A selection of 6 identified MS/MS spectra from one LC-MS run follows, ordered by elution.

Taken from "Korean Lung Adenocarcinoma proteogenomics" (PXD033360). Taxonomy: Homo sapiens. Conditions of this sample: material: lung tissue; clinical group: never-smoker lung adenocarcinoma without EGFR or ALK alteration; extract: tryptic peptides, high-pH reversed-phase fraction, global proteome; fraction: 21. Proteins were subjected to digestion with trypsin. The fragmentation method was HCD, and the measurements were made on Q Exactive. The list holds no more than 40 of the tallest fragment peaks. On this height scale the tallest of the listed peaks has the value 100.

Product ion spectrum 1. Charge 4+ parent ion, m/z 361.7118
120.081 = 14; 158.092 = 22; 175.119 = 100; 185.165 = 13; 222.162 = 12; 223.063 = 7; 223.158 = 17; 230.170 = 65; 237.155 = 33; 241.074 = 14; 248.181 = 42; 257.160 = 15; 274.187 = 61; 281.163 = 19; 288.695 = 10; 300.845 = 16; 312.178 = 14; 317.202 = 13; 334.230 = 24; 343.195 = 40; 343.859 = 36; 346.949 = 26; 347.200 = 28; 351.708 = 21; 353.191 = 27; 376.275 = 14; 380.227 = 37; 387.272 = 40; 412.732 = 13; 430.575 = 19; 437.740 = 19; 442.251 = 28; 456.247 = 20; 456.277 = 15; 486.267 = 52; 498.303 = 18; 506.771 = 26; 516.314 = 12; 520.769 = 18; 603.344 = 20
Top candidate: [TMT6plex]-SRPDRSELVR, probability 99%
Explained intensity: 63%; From protein: Myocardin-related transcription factor B (MRTFB, Q9ULH7); Residues: 92-101; Residues whose order the peaks leave open: none
Annotation:
120.081 = 14 [unassigned]; 158.092 = 22 [y1-NH3]; 175.119 = 100 [y1]; 185.165 = 13 [unassigned]; 222.162 = 12 [unassigned]; 223.063 = 7 [unassigned]; 223.158 = 17 [unassigned]; 230.170 = 65 [intact tag]; 237.155 = 33 [b2²⁺]; 241.074 = 14 [unassigned]; 248.181 = 42 [unassigned]; 257.160 = 15 [y2-NH3]; 274.187 = 61 [y2]; 281.163 = 19 [b5³⁺]; 288.695 = 10 [unassigned]; 300.845 = 16 [unassigned]; 312.178 = 14 [unassigned]; 317.202 = 13 [b1]; 334.230 = 24 [unassigned]; 343.195 = 40 [b4²⁺]; 343.859 = 36 [unassigned]; 346.949 = 26 [unassigned]; 347.200 = 28 [unassigned]; 351.708 = 21 [unassigned]; 353.191 = 27 [b7³⁺]; 376.275 = 14 [unassigned]; 380.227 = 37 [y6²⁺]; 387.272 = 40 [y3]; 412.732 = 13 [b5-NH3²⁺]; 430.575 = 19 [unassigned]; 437.740 = 19 [y7²⁺]; 442.251 = 28 [unassigned]; 456.247 = 20 [b6-NH3²⁺]; 456.277 = 15 [b2-NH3]; 486.267 = 52 [y8²⁺]; 498.303 = 18 [y4-H2O]; 506.771 = 26 [unassigned]; 516.314 = 12 [y4]; 520.769 = 18 [b7-NH3²⁺]; 603.344 = 20 [y5]

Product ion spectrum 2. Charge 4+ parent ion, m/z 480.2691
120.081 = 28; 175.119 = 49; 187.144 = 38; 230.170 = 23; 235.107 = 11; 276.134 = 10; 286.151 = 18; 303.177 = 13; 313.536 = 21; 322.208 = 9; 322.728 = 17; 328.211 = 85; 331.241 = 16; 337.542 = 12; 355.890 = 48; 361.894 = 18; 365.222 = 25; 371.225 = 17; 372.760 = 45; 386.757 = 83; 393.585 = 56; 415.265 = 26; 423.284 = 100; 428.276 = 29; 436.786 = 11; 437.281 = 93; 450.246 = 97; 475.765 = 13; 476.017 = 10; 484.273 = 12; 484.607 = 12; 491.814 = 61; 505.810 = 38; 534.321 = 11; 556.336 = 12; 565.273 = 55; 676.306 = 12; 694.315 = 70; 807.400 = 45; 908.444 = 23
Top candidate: [TMT6plex]-K[TMT6plex]GQTHTLEDFQR, probability 99%
Explained intensity: 56%; From protein: 3-hydroxyacyl-CoA dehydrogenase type-2 (HSD17B10, Q99714); Residues: 105-116; Residues whose order the peaks leave open: K1-G2
Annotation:
120.081 = 28 [F immonium]; 175.119 = 49 [y1]; 187.144 = 38 [unassigned]; 230.170 = 23 [intact tag]; 235.107 = 11 [unassigned]; 276.134 = 10 [int. FQ]; 286.151 = 18 [y2-NH3]; 303.177 = 13 [y2]; 313.536 = 21 [unassigned]; 322.208 = 9 [unassigned]; 322.728 = 17 [b2²⁺]; 328.211 = 85 [unassigned]; 331.241 = 16 [unassigned]; 337.542 = 12 [b5³⁺]; 355.890 = 48 [unassigned]; 361.894 = 18 [unassigned]; 365.222 = 25 [unassigned]; 371.225 = 17 [b6³⁺]; 372.760 = 45 [unassigned]; 386.757 = 83 [b3²⁺]; 393.585 = 56 [unassigned]; 415.265 = 26 [unassigned]; 423.284 = 100 [unassigned]; 428.276 = 29 [b4-H2O²⁺]; 436.786 = 11 [unassigned]; 437.281 = 93 [b4²⁺]; 450.246 = 97 [y3]; 475.765 = 13 [p-H2O⁴⁺]; 476.017 = 10 [p-NH3⁴⁺]; 484.273 = 12 [unassigned]; 484.607 = 12 [unassigned]; 491.814 = 61 [unassigned]; 505.810 = 38 [b5²⁺]; 534.321 = 11 [unassigned]; 556.336 = 12 [b6²⁺]; 565.273 = 55 [y4]; 676.306 = 12 [y5-H2O]; 694.315 = 70 [y5]; 807.400 = 45 [y6]; 908.444 = 23 [y7]

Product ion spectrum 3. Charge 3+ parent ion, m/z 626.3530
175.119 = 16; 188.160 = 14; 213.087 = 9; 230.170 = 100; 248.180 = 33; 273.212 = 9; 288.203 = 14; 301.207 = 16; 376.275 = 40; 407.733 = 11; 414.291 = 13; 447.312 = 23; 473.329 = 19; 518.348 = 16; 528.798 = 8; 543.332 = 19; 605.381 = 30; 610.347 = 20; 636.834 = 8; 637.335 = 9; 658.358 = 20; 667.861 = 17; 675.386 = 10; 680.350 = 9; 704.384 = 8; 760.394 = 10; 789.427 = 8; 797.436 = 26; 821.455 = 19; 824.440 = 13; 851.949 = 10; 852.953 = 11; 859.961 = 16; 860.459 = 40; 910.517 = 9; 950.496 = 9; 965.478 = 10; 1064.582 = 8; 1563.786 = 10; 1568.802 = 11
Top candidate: [TMT6plex]-ALEDRLESESAAK[TMT6plex], probability 99%
Explained intensity: 62%; From protein: Golgin subfamily A member 4 (GOLGA4, Q13439); Residues: 1624-1636; Residues whose order the peaks leave open: S8-E9
Annotation:
175.119 = 16 [unassigned]; 188.160 = 14 [unassigned]; 213.087 = 9 [unassigned]; 230.170 = 100 [intact tag]; 248.180 = 33 [unassigned]; 273.212 = 9 [a1]; 288.203 = 14 [unassigned]; 301.207 = 16 [b1]; 376.275 = 40 [y1]; 407.733 = 11 [b5²⁺]; 414.291 = 13 [b2]; 447.312 = 23 [y2]; 473.329 = 19 [unassigned]; 518.348 = 16 [y3]; 528.798 = 8 [b7²⁺]; 543.332 = 19 [b3]; 605.381 = 30 [y4]; 610.347 = 20 [y9²⁺]; 636.834 = 8 [b9²⁺]; 637.335 = 9 [b9²⁺ M+1]; 658.358 = 20 [b4]; 667.861 = 17 [y10²⁺]; 675.386 = 10 [unassigned]; 680.350 = 9 [b10²⁺]; 704.384 = 8 [unassigned]; 760.394 = 10 [unassigned]; 789.427 = 8 [unassigned]; 797.436 = 26 [b5-NH3]; 821.455 = 19 [y6]; 824.440 = 13 [unassigned]; 851.949 = 10 [unassigned]; 852.953 = 11 [unassigned]; 859.961 = 16 [unassigned]; 860.459 = 40 [unassigned]; 910.517 = 9 [b6-NH3]; 950.496 = 9 [y7]; 965.478 = 10 [unassigned]; 1064.582 = 8 [unassigned]; 1563.786 = 10 [unassigned]; 1568.802 = 11 [unassigned]

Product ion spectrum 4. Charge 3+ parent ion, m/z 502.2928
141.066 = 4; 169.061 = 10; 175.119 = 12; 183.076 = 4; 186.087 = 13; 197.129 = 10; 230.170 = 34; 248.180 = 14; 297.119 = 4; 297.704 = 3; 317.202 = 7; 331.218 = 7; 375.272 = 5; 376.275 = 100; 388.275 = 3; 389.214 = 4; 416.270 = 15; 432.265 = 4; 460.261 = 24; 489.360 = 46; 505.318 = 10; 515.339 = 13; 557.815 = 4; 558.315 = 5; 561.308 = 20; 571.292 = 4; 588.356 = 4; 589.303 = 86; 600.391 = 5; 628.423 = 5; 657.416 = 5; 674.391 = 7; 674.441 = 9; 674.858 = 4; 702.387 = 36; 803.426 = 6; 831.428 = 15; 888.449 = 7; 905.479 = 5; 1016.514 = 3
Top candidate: [TMT6plex]-TEELEGQIK[TMT6plex], probability 99%
Explained intensity: 74%; From protein: Early endosome antigen 1 (EEA1, Q15075); Residues: 725-733; Residues whose order the peaks leave open: none
Annotation:
141.066 = 4 [unassigned]; 169.061 = 10 [unassigned]; 175.119 = 12 [unassigned]; 183.076 = 4 [unassigned]; 186.087 = 13 [int. GQ]; 197.129 = 10 [unassigned]; 230.170 = 34 [intact tag]; 248.180 = 14 [unassigned]; 297.119 = 4 [unassigned]; 297.704 = 3 [unassigned]; 317.202 = 7 [unassigned]; 331.218 = 7 [b1]; 375.272 = 5 [unassigned]; 376.275 = 100 [y1]; 388.275 = 3 [unassigned]; 389.214 = 4 [unassigned]; 416.270 = 15 [unassigned]; 432.265 = 4 [a2]; 460.261 = 24 [b2]; 489.360 = 46 [y2]; 505.318 = 10 [unassigned]; 515.339 = 13 [unassigned]; 557.815 = 4 [unassigned]; 558.315 = 5 [unassigned]; 561.308 = 20 [a3]; 571.292 = 4 [b3-H2O]; 588.356 = 4 [unassigned]; 589.303 = 86 [b3]; 600.391 = 5 [y3-NH3]; 628.423 = 5 [unassigned]; 657.416 = 5 [y4-NH3]; 674.391 = 7 [a4]; 674.441 = 9 [y4]; 674.858 = 4 [unassigned]; 702.387 = 36 [b4]; 803.426 = 6 [unassigned]; 831.428 = 15 [b5]; 888.449 = 7 [b6]; 905.479 = 5 [unassigned]; 1016.514 = 3 [b7]

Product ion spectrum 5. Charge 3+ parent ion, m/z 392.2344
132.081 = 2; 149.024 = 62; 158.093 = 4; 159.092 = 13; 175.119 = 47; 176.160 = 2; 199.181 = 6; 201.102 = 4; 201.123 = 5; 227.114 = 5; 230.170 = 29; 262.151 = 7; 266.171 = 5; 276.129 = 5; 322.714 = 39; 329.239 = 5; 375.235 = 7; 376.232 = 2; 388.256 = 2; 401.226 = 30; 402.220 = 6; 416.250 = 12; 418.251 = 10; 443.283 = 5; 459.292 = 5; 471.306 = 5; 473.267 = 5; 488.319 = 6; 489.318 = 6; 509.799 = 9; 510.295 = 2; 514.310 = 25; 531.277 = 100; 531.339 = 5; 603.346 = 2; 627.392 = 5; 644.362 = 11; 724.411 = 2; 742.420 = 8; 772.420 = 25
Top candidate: [TMT6plex]-WDILSRR, probability 99%
Explained intensity: 65%; From protein: U5 small nuclear ribonucleoprotein 200 kDa helicase (SNRNP200, O75643); Residues: 1432-1438; Residues whose order the peaks leave open: S5-R6
Annotation:
132.081 = 2 [unassigned]; 149.024 = 62 [unassigned]; 158.093 = 4 [y1-NH3]; 159.092 = 13 [W immonium]; 175.119 = 47 [y1]; 176.160 = 2 [unassigned]; 199.181 = 6 [unassigned]; 201.102 = 4 [unassigned]; 201.123 = 5 [int. LS]; 227.114 = 5 [unassigned]; 230.170 = 29 [intact tag]; 262.151 = 7 [unassigned]; 266.171 = 5 [y4²⁺]; 276.129 = 5 [unassigned]; 322.714 = 39 [y5²⁺]; 329.239 = 5 [unassigned]; 375.235 = 7 [unassigned]; 376.232 = 2 [unassigned]; 388.256 = 2 [a1]; 401.226 = 30 [y3-NH3]; 402.220 = 6 [unassigned]; 416.250 = 12 [b1]; 418.251 = 10 [y3]; 443.283 = 5 [unassigned]; 459.292 = 5 [unassigned]; 471.306 = 5 [unassigned]; 473.267 = 5 [unassigned]; 488.319 = 6 [unassigned]; 489.318 = 6 [unassigned]; 509.799 = 9 [unassigned]; 510.295 = 2 [unassigned]; 514.310 = 25 [y4-NH3]; 531.277 = 100 [b2]; 531.339 = 5 [y4]; 603.346 = 2 [unassigned]; 627.392 = 5 [y5-NH3]; 644.362 = 11 [b3]; 724.411 = 2 [unassigned]; 742.420 = 8 [y6-NH3]; 772.420 = 25 [unassigned]

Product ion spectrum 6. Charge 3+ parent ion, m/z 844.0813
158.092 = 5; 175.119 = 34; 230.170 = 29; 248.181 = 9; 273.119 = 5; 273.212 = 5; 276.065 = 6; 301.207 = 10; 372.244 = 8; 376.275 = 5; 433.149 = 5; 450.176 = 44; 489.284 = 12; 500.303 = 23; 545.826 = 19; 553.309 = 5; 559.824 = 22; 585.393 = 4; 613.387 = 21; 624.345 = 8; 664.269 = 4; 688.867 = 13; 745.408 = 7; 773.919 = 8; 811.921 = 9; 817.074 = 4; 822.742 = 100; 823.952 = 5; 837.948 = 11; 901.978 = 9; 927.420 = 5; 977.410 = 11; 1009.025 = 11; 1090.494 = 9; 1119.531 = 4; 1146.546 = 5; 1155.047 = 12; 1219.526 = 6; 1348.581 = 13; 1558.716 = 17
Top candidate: [TMT6plex]-AAQLPDM[Oxidation]PLEELGQQVDC[Carbamidomethyl]DR, probability 90%
Explained intensity: 66%; From protein: Mucin-5B (MUC5B, Q9HC84); Residues: 1382-1401; Residues whose order the peaks leave open: P5-M7, P8-L9, G13-Q15, V16-D17, C18-D19
Annotation:
158.092 = 5 [y1-NH3]; 175.119 = 34 [y1]; 230.170 = 29 [intact tag]; 248.181 = 9 [unassigned]; 273.119 = 5 [y2-NH3]; 273.212 = 5 [a1]; 276.065 = 6 [int. DC[Carbamidomethyl]]; 301.207 = 10 [b1]; 372.244 = 8 [b2]; 376.275 = 5 [unassigned]; 433.149 = 5 [y3-NH3]; 450.176 = 44 [y3]; 489.284 = 12 [unassigned]; 500.303 = 23 [b3]; 545.826 = 19 [unassigned]; 553.309 = 5 [unassigned]; 559.824 = 22 [unassigned]; 585.393 = 4 [a4]; 613.387 = 21 [b4]; 624.345 = 8 [unassigned]; 664.269 = 4 [y5]; 688.867 = 13 [unassigned]; 745.408 = 7 [unassigned]; 773.919 = 8 [unassigned]; 811.921 = 9 [unassigned]; 817.074 = 4 [unassigned]; 822.742 = 100 [p-CH4SO³⁺]; 823.952 = 5 [unassigned]; 837.948 = 11 [unassigned]; 901.978 = 9 [unassigned]; 927.420 = 5 [unassigned]; 977.410 = 11 [y8]; 1009.025 = 11 [unassigned]; 1090.494 = 9 [y9]; 1119.531 = 4 [unassigned]; 1146.546 = 5 [unassigned]; 1155.047 = 12 [unassigned]; 1219.526 = 6 [y10]; 1348.581 = 13 [y11]; 1558.716 = 17 [y13]